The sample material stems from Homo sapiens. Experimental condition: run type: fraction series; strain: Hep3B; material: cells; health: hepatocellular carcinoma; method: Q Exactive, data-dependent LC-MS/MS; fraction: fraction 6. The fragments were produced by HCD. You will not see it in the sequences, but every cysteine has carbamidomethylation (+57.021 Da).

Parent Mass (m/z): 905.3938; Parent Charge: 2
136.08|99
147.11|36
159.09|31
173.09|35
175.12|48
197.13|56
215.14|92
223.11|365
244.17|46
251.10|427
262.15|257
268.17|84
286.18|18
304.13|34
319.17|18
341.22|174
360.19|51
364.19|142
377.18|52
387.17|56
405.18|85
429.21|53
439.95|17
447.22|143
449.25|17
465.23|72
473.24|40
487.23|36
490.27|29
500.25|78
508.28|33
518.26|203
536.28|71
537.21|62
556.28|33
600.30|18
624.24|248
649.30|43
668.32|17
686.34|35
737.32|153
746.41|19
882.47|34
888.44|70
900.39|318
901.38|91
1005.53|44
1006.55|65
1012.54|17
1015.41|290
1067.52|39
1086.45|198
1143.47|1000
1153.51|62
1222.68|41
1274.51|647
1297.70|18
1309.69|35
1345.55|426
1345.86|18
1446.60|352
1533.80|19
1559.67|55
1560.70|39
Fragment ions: 175.12 is y1 +R, 262.15 is y2 +S, 377.18 is y3 +D, 537.21 is y4 +C, 624.24 is y5 +S, 737.32 is y6 +L, 900.39 is y7 +Y, 1015.41 is y8 +D, 1086.45 is y9 +A, 1143.47 is y10 +G, 1274.51 is y11 +M, 1345.55 is y12 +A, 1446.60 is y13 +T, 251.10 is b2 +SY, 364.19 is b3 +L, 465.23 is b4 +T, 447.22 is b4-H2O, 518.26 is b5-H2O, 649.30 is b6-H2O, 223.11 is a2, 173.09 is internal TA, 197.13 is internal LT-H2O, 215.14 is internal LT, 268.17 is internal LTA-H2O, 286.18 is internal LTA, 136.08 is Y immonium
Best match: SYLTAMGADYLSCDSR - 99%
PTMs: only the fixed ones | Error: +1.2 ppm | Cleavages seen: 14 of 15 | Organism: Homo sapiens | Measured neutral mass: 1808.773 Da | Order not fixed by the main ion series: S1-Y2